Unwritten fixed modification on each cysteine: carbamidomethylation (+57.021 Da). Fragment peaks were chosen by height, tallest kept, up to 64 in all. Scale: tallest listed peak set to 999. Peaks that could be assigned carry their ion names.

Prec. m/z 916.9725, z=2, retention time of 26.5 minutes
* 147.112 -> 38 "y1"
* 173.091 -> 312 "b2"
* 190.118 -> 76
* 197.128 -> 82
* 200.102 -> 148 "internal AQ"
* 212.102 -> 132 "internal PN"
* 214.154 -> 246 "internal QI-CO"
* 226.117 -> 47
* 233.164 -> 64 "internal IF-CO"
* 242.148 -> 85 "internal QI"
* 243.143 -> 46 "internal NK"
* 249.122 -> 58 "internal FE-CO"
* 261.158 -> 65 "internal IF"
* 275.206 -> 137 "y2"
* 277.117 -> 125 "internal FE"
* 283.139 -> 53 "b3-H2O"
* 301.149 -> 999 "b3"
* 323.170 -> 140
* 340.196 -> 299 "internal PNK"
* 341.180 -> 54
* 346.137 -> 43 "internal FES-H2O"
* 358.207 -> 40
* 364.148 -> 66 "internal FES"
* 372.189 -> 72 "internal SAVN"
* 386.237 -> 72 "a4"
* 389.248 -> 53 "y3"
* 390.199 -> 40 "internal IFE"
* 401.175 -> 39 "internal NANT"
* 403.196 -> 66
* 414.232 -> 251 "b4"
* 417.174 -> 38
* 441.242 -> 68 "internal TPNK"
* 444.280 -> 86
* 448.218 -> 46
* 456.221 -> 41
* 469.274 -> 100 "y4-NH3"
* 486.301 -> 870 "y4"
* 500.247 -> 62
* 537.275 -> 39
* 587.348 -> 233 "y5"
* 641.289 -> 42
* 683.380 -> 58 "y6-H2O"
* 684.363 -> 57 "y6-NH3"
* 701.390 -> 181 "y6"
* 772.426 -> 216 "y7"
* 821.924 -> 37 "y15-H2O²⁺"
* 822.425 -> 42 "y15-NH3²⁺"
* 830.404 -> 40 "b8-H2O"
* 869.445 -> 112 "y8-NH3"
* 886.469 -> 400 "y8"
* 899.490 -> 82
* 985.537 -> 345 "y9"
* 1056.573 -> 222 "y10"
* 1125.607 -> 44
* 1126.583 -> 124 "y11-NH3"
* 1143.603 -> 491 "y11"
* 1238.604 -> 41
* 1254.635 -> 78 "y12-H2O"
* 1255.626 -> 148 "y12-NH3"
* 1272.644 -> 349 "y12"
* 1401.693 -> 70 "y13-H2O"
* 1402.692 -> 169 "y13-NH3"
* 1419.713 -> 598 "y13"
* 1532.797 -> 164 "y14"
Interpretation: TAQIFESAVNANTPNKK (almost certain, 99%)
PTMs: none; Chemical formula: C79H129N23O27; Monoisotopic mass: 1831.9428 Da; Cleavages seen: 15 of 16; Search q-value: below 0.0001

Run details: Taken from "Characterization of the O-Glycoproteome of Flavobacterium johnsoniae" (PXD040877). Species of origin: Flavobacterium johnsoniae UW101. Sample conditions: strain: UW101; material: soluble fraction; extract: SDS-PAGE gel bands, trypsin digest. The protease here was trypsin. Recorded on Orbitrap Fusion Lumos.